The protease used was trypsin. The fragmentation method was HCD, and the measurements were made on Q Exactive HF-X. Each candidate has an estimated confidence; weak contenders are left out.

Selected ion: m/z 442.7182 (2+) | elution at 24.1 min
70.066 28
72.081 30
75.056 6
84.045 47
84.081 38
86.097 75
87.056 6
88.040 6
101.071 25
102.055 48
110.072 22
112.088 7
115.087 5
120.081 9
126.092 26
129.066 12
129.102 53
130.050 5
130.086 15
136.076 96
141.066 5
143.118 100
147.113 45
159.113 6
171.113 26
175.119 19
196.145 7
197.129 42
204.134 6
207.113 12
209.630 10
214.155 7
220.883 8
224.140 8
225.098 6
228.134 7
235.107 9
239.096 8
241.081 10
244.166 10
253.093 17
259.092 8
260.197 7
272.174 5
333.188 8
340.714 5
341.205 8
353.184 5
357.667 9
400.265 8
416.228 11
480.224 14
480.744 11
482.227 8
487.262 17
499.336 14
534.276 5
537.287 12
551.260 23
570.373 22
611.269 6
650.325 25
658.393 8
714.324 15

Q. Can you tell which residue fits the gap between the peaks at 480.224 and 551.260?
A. Taking the difference yields 71.036, in agreement with alanine (A), residue mass 71.037.

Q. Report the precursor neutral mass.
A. Neutral mass: 883.422 Da; formula: (m/z − 1.00728) × 2.

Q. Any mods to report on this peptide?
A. Yes, the peptide carries oxidation on M5.

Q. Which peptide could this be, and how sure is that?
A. GIYAM(ox)ASR [99%]

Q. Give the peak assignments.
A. 143.12 = a(2), 136.08 = Y immonium, 86.10 = L/I immonium, 171.11 = b(2), 650.33 = y(6)-64, 551.26 = y(5), 175.12 = y(1), 487.26 = y(5)-64, 714.32 = y(6), 480.22 = y(4), 416.23 = y(4)-64, 357.67 = y(6)^2, 333.19 = y(3), 112.09 = R-17 immonium

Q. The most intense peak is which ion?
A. The peak at m/z 143.118 comes from a(2), that is, the first 2 residues (GI), charge 1+, minus CO.

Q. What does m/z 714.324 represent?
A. Ion y(6) is the peak at m/z 714.324: the last 6 residues (YAMASR), charge 1+.

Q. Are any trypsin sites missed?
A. None.